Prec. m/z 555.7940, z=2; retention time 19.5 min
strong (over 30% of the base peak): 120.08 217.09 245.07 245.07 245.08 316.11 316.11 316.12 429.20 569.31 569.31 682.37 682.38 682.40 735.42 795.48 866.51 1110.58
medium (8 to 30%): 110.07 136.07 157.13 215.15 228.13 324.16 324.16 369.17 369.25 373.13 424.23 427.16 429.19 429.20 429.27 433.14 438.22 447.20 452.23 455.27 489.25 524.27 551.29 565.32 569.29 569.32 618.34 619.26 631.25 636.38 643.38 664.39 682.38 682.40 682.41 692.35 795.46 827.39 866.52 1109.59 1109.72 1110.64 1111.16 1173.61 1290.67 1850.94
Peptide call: DEALINSHVL
Conf.: 99%
Not ruled out: -
Monoisotopic mass: 1109.5717 Da | Precursor mass error: +1.6 ppm | Intensity explained: 32% | Cleavages seen: 5 of 9 | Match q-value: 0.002 | From protein: E3 ubiquitin-protein ligase MYCBP2 (MYCBP2, O75592) | Taxon: Homo sapiens
Interpreted peaks:
ion	m/z
imm H	110.07
a2	217.09
b2	245.08
b3	316.11
SHV internal	324.16
b4	429.20
INSH internal	452.23
y4	455.27
b5-H2O	524.27
y5-H2O	551.29
y5	569.31
y6-H2O	664.39
y6	682.38
y7	795.48
y8	866.51
parent	1110.58

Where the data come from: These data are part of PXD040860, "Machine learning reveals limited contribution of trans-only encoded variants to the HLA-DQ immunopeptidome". The specimen is from Homo sapiens. Conditions of this sample: run type: fraction series; strain: IHW09061; material: HLA-homozygous B lymphoblastoid cells; medium: RPMI with 15% fetal bovine serum and sodium pyruvate; extract: HLA-DQ-bound peptides (SPVL3 antibody affinity eluate); fraction: RP-HPLC fraction 21. No enzymatic digestion preceded the measurement of these peptides. MS/MS acquired on TripleTOF 5600.